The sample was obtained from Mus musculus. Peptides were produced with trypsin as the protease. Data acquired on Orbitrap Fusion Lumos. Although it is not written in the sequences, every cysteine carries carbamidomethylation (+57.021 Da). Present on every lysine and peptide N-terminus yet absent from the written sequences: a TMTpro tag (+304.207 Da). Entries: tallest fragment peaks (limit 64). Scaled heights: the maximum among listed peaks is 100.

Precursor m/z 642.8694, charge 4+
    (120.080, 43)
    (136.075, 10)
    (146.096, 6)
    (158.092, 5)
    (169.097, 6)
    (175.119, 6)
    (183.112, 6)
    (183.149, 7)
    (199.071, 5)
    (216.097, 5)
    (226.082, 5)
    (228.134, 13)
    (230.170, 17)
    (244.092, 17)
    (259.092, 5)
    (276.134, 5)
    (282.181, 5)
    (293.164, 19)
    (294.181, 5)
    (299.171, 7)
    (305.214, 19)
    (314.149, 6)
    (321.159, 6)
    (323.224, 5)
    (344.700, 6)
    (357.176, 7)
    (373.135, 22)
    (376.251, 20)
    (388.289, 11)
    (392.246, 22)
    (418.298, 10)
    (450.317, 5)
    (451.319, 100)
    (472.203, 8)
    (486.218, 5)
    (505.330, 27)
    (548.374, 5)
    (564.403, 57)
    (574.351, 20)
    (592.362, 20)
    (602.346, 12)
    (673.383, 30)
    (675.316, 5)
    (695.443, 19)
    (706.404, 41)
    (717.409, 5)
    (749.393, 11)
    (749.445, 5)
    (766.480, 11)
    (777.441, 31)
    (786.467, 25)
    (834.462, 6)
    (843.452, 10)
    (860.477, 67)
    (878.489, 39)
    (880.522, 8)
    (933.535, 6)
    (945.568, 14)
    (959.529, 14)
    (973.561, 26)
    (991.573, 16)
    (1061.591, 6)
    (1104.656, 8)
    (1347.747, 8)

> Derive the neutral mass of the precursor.
M = (m/z − 1.00728) × 4 = 2567.448 Da.

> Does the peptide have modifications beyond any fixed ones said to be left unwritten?
Negative.

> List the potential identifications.
SLSNATIINEEVLNAMLK
Match probability: 99%
Competing matches: -

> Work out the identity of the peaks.
216.097 int(NE-CO)
226.082 int(NE-H2O)
228.134 int(IN)
244.092 int(NE)
259.092 int(EE)
299.171 int(LNA)
305.214 tag ion
357.176 int(INE)
373.135 int(NEE)
392.246 b1
451.319 y1
472.203 int(NEEV)
486.218 int(INEE)
505.330 b2
564.403 y2
574.351 b3-H2O
592.362 b3
695.443 y3
706.404 b4
749.445 a5
766.480 y4
777.441 b5
860.477 b6-H2O
878.489 b6
880.522 y5
973.561 b7-H2O
991.573 b7
1104.656 b8
1347.747 b10

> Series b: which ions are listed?
b1, b2, b3, b4, b5, b6, b7, b8 and b10.

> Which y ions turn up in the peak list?
y1, y2, y3, y4 and y5.

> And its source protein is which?
Signal recognition particle subunit SRP54 (Srp54, P14576), residues 16 to 33 (shared; other genes: 2).

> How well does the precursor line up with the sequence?
-0.2 ppm, based on a calculated m/z of 642.8695.